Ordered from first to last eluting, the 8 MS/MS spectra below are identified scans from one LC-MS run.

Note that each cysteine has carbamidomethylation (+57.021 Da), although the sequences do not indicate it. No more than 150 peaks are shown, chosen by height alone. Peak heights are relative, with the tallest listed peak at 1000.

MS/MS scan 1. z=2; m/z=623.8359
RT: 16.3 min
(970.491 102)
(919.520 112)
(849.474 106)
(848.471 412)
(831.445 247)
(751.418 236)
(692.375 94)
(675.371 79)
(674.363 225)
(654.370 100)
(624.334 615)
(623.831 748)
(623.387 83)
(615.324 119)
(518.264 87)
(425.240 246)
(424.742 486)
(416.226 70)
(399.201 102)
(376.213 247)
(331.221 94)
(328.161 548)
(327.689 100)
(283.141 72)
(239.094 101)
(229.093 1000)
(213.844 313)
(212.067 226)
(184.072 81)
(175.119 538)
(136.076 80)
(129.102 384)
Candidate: NNVAPPPPERR (firm)
Explained intensity: 67% | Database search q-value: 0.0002 | Stretches of unproven order: P7-E9
Annotation:
y1+: 175.119
b2-NH3+: 212.067
b2+: 229.093
y5++: 327.689
b3+: 328.161
y2+: 331.221
y6++: 376.213
b4+: 399.201
y7-NH3++: 416.226
y7++: 424.742
y7++ isotope: 425.240
internal-PPPPE: 518.264
p-NH3++: 615.324
y5+: 654.370
internal-PPPPER: 674.363
internal-PPPPER isotope: 675.371
y6+: 751.418
y7-NH3+: 831.445
y7+: 848.471
y7+ isotope: 849.474
y8+: 919.520

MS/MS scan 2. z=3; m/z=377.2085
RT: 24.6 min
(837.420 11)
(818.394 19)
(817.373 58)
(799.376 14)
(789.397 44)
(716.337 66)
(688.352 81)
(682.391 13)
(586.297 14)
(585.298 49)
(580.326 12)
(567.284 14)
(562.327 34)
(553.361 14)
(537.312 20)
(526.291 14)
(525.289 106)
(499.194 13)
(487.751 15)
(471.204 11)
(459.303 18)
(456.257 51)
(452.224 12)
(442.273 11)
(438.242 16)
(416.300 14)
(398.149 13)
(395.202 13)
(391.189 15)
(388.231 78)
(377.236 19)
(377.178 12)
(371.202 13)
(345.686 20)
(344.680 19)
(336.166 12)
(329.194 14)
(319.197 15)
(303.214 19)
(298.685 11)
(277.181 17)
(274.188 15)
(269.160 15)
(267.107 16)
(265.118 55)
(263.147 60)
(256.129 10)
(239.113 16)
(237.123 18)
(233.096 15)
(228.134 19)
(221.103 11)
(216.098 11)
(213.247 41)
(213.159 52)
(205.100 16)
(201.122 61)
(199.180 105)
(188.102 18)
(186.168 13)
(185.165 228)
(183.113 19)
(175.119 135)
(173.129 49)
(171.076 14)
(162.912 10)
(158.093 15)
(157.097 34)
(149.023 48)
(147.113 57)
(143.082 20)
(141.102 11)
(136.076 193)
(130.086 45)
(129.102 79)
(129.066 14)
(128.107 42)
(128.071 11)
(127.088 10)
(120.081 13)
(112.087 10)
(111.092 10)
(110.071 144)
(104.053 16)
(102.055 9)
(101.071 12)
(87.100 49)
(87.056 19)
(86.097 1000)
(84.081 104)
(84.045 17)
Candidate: LLNTYHNVR (firm)
Explained intensity: 56% | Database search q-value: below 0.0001 | Stretches of unproven order: none
Annotation:
immonium L/I: 86.097
immonium N: 87.056
immonium L/I isotope: 87.100
immonium H: 110.071
immonium R-NH3: 112.087
immonium Y: 136.076
y1-NH3+: 158.093
y1+: 175.119
internal-NT-CO: 188.102
a2+: 199.180
internal-NT: 216.098
internal-LN: 228.134
internal-TY-CO: 237.123
y4++: 263.147
internal-TY: 265.118
y2+: 274.188
y5-NH3++: 336.166
y5++: 344.680
p-H2O+++: 371.202
y3+: 388.231
y6++: 395.202
b4+: 442.273
y7++: 452.224
y4+: 525.289
y4+ isotope: 526.291
y5+: 688.352
y6+: 789.397

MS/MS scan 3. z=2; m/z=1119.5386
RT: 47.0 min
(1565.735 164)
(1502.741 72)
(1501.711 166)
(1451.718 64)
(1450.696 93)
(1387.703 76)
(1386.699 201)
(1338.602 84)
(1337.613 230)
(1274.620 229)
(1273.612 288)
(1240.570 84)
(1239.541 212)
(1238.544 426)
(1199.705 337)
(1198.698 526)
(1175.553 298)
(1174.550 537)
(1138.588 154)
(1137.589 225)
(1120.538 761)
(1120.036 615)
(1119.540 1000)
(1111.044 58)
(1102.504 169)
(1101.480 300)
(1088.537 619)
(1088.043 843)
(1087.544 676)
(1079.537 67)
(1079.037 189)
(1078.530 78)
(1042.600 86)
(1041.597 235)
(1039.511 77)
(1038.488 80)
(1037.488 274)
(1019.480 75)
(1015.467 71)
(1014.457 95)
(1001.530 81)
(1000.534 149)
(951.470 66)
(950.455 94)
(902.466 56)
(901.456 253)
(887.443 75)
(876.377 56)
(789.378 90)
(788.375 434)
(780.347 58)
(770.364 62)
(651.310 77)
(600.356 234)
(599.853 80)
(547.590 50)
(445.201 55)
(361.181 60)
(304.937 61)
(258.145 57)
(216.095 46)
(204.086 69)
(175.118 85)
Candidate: ISGASEKDIVHSGLEYTM[Oxidation]ER (good)
Explained intensity: 76% | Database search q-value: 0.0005 | Stretches of unproven order: I1-S2, A4-K7, G13-E19
Annotation:
y1+: 175.118
internal-SGA: 216.095
b3+: 258.145
y5-CH4SO+: 651.310
b8-H2O+: 770.364
y6-CH4SO+: 780.347
b8+: 788.375
b8+ isotope: 789.378
b9+: 901.456
b9+ isotope: 902.466
y8-CH4SO+: 950.455
b10+: 1000.534
b10+ isotope: 1001.530
y8+: 1014.457
y8+ isotope: 1015.467
y18++: 1019.480
y9-CH4SO+: 1037.488
y9-CH4SO+ isotope: 1038.488
p-CH4SO++: 1087.544
p-CH4SO++ isotope: 1088.043
p-CH4SO++ 2nd isotope: 1088.537
y9+: 1101.480
p++: 1119.540
p++ isotope: 1120.036
p++ 2nd isotope: 1120.538
b11+: 1137.589
b11+ isotope: 1138.588
y10-CH4SO+: 1174.550
y10-CH4SO+ isotope: 1175.553
y10+: 1238.544
y10+ isotope: 1239.541
y11-CH4SO+: 1273.612
y11-CH4SO+ isotope: 1274.620
y11+: 1337.613
y12-CH4SO+: 1386.699
y12-CH4SO+ isotope: 1387.703
y12+: 1450.696
y13+: 1565.735

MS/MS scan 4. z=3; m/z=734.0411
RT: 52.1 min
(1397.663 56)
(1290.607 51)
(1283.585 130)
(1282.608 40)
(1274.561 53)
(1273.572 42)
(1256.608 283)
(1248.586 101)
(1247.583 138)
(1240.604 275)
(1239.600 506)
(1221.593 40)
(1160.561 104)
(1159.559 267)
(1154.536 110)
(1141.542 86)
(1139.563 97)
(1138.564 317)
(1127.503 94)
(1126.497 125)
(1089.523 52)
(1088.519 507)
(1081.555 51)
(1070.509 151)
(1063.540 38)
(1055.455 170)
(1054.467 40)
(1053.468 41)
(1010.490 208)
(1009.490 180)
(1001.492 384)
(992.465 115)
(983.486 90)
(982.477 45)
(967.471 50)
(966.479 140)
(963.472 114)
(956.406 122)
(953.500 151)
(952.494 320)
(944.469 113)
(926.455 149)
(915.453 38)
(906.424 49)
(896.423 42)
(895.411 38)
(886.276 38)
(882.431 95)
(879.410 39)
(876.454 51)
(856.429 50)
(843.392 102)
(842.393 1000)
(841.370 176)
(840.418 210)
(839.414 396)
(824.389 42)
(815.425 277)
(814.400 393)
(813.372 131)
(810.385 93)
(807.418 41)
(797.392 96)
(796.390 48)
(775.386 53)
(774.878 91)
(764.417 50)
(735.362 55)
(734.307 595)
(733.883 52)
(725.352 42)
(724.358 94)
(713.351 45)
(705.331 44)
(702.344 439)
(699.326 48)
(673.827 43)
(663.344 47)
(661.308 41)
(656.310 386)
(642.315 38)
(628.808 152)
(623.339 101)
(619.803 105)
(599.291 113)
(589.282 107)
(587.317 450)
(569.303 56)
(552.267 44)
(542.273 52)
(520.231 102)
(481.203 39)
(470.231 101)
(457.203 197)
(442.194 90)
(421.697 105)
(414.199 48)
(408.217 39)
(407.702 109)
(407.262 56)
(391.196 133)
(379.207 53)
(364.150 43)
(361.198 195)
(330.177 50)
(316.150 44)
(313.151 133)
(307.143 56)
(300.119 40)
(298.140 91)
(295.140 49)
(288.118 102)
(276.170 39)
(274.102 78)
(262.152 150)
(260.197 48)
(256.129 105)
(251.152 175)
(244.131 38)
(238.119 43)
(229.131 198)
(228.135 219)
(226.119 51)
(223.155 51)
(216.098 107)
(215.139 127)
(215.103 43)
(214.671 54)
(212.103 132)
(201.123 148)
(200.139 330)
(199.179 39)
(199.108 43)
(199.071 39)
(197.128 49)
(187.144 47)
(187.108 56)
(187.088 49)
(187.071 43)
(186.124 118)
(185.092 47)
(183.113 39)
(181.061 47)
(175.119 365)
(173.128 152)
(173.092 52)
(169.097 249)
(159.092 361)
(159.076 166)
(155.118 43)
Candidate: FKDVTLVDKVVDHDNNWR (good)
Explained intensity: 11% | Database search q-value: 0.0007 | Stretches of unproven order: F1-K2, V4-V7, H13-D14
Annotation:
immonium W: 159.092
y1+: 175.119
b2+: 276.170
y4++: 295.140
y2+: 361.198
b3+: 391.196
y4+: 589.282
y11++: 699.326
y13-H2O++: 796.390
y6+: 841.370
y7+: 956.406
y8+: 1055.455
y9+: 1154.536
y10+: 1282.608
y11+: 1397.663

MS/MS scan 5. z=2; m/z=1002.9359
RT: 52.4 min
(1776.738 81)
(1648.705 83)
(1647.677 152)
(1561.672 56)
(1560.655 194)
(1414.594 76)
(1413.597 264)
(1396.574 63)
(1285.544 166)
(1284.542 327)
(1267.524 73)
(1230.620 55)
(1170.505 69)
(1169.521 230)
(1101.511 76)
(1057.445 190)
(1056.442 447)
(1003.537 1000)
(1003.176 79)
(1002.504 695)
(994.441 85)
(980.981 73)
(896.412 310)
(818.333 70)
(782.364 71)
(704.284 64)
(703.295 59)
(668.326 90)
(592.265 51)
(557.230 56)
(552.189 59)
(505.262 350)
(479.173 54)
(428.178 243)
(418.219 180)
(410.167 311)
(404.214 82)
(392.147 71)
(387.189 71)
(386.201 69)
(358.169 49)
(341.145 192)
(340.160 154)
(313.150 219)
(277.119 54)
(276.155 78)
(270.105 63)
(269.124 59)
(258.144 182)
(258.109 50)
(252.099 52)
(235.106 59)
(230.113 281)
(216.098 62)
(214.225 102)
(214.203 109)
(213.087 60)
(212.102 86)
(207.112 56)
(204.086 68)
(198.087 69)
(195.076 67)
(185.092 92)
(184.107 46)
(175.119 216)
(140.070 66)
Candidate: QTGASFEDLCNNYTQEK (firm)
Explained intensity: 57% | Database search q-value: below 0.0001 | Stretches of unproven order: Q1-T2, G3-A4, E16-K17
Annotation:
internal-GAS-H2O: 198.087
internal-SF-CO: 207.112
b2-H2O+: 212.102
b2-NH3+: 213.087
internal-GAS: 216.098
b2+: 230.113
internal-SF: 235.106
internal-QE: 258.109
y2-H2O+: 258.144
b3-H2O+: 269.124
b3-NH3+: 270.105
y2+: 276.155
internal-FE: 277.119
b4-H2O+: 340.160
b4-NH3+: 341.145
b4+: 358.169
y3-H2O+: 386.201
y3-NH3+: 387.189
internal-FED: 392.147
y3+: 404.214
b5-NH3+: 428.178
y4+: 505.262
internal-CNNY: 552.189
b6+: 592.265
y5+: 668.326
b7-H2O+: 703.295
b7-NH3+: 704.284
y6+: 782.364
b8-H2O+: 818.333
y7+: 896.412
y8+: 1056.442
y8+ isotope: 1057.445
y9+: 1169.521
y10-NH3+: 1267.524
y10+: 1284.542
y10+ isotope: 1285.544
y11-NH3+: 1396.574
y11+: 1413.597
y11+ isotope: 1414.594
y12+: 1560.655
y13+: 1647.677

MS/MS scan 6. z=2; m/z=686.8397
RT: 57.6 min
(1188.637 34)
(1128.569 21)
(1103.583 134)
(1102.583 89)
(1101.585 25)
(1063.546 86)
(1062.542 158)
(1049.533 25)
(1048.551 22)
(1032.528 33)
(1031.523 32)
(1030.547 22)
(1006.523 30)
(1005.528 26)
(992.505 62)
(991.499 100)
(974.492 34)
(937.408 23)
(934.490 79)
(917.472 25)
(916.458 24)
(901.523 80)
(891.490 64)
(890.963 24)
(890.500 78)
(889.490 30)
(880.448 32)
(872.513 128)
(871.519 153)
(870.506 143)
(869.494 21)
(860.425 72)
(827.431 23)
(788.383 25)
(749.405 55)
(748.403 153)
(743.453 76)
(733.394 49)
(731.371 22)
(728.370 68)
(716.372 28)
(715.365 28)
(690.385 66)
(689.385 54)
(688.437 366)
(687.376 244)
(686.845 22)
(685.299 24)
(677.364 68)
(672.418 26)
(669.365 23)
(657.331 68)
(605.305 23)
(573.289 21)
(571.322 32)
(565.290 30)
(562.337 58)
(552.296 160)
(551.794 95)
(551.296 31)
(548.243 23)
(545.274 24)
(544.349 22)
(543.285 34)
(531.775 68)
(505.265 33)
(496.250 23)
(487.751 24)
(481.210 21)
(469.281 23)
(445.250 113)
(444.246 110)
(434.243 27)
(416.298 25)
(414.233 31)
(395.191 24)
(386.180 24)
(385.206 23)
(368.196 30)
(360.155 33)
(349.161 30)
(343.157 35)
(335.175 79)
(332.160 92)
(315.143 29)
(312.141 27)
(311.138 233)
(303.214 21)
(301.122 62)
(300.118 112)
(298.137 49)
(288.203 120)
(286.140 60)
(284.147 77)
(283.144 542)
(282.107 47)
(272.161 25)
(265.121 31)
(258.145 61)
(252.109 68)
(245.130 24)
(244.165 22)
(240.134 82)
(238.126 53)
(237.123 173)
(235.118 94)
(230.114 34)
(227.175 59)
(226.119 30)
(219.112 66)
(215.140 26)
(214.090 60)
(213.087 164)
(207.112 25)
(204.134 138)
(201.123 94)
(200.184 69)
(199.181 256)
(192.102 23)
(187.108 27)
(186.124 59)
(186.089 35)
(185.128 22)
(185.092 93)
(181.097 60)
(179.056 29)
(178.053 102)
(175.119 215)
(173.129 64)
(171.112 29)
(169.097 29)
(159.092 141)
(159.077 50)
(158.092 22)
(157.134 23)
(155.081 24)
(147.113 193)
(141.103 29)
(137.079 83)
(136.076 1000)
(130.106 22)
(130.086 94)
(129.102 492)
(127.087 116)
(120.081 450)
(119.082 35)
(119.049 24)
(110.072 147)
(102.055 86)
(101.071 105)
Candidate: YFAGWADKVMGK (firm)
Explained intensity: 40% | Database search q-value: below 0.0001 | Stretches of unproven order: none
Annotation:
immonium F: 120.081
y1-H2O+: 129.102
y1-NH3+: 130.086
y1-H2O+ isotope: 130.106
immonium Y: 136.076
immonium Y isotope: 137.079
y1+: 147.113
immonium W: 159.092
y2-H2O+: 186.124
y2-NH3+: 187.108
y2+: 204.134
a2+: 283.144
a2+ isotope: 284.147
b2+: 311.138
b2+ isotope: 312.141
internal-AGW: 315.143
y3+: 335.175
internal-AGWA: 386.180
internal-ADKV: 414.233
y4+: 434.243
y9++: 496.250
y10++: 531.775
y5+: 562.337
y11++: 605.305
y6+: 677.364
y7-NH3+: 731.371
y7+: 748.403
y7+ isotope: 749.405
y8+: 934.490
y9+: 991.499
y9+ isotope: 992.505
y10+: 1062.542
y10+ isotope: 1063.546

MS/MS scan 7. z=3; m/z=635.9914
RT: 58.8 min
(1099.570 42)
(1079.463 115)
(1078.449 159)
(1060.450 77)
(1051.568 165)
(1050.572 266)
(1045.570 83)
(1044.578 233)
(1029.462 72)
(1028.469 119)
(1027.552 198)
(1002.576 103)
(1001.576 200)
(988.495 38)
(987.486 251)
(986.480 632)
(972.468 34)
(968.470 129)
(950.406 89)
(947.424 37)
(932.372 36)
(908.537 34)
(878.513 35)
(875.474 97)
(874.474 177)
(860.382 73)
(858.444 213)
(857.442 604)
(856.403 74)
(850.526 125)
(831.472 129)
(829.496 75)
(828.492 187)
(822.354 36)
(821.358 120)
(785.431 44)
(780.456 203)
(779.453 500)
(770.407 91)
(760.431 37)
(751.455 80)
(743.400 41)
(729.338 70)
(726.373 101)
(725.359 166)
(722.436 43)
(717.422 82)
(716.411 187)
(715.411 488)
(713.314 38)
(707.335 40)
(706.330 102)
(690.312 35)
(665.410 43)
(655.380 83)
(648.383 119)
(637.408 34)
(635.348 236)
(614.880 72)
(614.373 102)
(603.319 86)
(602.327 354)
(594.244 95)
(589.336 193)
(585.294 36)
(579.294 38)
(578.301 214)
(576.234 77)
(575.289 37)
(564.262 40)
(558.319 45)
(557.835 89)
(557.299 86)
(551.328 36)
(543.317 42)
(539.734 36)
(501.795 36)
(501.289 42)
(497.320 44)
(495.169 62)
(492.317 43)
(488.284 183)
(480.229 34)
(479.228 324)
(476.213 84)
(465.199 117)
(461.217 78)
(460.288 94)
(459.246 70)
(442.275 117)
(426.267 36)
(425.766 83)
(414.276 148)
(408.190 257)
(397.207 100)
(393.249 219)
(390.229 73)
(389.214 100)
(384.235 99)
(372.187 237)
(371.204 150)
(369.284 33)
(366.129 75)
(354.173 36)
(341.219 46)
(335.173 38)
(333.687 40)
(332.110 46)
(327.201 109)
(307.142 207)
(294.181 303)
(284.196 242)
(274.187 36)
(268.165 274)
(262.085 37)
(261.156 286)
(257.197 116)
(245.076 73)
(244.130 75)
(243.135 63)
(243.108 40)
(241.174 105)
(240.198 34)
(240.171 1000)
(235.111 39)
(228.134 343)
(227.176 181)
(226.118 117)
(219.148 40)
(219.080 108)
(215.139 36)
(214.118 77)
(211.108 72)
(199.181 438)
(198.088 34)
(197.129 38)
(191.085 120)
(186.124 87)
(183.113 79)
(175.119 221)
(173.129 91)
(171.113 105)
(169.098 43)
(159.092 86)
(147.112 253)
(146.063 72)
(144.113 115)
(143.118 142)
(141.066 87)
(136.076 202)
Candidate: LNRLPAGGVGDMFVATCK (firm)
Explained intensity: 21% | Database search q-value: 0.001 | Stretches of unproven order: L1-N2, P5-A6, G10-D11
Annotation:
y1+: 147.112
b2-NH3+: 211.108
internal-GGV: 214.118
internal-PAG: 226.118
b2+: 228.134
y2+: 307.142
b3+: 384.235
b8++: 390.229
y3+: 408.190
y4-H2O+: 461.217
y4+: 479.228
y4+ isotope: 480.229
b4+: 497.320
y10++: 564.262
y5+: 578.301
b6-NH3+: 648.383
b6+: 665.410
b7+: 722.436
y6+: 725.359
a8+: 751.455
b8+: 779.453
b8+ isotope: 780.456
a9+: 850.526
y7+: 856.403
b9+: 878.513
b11+: 1050.572
b11+ isotope: 1051.568
Further peaks fit a co-eluting peptide: MSMKEVDEQLLNVQNK/3 at m/z 635.99, with b2+ 219.080, y2+ 261.156, y3+ 389.214, y4+ 488.284, y5+ 602.327, b6+ 706.330, y6+ 715.411, b7+ 821.358, y7+ 828.492, b9+ 1078.449

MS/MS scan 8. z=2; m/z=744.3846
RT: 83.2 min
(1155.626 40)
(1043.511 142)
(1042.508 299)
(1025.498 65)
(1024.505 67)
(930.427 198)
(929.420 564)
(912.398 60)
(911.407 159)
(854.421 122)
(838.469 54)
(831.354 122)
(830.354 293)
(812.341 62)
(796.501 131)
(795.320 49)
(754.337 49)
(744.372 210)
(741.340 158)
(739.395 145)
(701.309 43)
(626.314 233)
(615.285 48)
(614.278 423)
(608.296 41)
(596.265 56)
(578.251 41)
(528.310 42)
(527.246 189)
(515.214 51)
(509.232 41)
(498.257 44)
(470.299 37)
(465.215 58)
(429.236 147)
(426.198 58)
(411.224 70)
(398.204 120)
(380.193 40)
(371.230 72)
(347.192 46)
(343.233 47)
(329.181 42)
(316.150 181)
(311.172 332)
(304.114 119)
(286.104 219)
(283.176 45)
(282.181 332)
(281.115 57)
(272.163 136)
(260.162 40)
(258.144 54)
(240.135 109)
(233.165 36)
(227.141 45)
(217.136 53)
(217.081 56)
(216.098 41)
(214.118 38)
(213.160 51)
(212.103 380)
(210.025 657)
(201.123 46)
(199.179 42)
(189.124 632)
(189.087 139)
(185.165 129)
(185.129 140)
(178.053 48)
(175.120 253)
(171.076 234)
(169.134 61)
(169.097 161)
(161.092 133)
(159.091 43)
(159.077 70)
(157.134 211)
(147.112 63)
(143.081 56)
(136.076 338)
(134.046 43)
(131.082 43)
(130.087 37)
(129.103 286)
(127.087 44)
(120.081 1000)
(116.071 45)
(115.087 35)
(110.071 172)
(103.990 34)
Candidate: STDPNVSEVLVSAIG (firm)
Explained intensity: 47% | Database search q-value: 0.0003 | Stretches of unproven order: S1-T2, P4-N5, I14-G15
Annotation:
a2+: 161.092
b2-H2O+: 171.076
b2+: 189.087
y2+: 189.124
internal-VSA-H2O: 240.135
internal-VSA: 258.144
y3+: 260.162
internal-SAI: 272.163
b3-H2O+: 286.104
b3+: 304.114
internal-PNV: 311.172
internal-VSE: 316.150
y4-H2O+: 329.181
y4+: 347.192
internal-LVSA: 371.230
internal-PNVS: 398.204
internal-DPNV: 426.198
internal-SEVL: 429.236
b5+: 515.214
internal-PNVSE: 527.246
b6-H2O+: 596.265
b6+: 614.278
b6+ isotope: 615.285
internal-PNVSEV: 626.314
b7+: 701.309
b8-H2O+: 812.341
b8+: 830.354
b8+ isotope: 831.354
b9-H2O+: 911.407
b9-NH3+: 912.398
b9+: 929.420
b9+ isotope: 930.427
b10-H2O+: 1024.505
b10+: 1042.508
b10+ isotope: 1043.511

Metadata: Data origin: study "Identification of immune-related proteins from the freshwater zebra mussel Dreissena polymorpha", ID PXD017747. Species sampled: Dreissena polymorpha. Digested with trypsin. Data were collected on Q Exactive HF.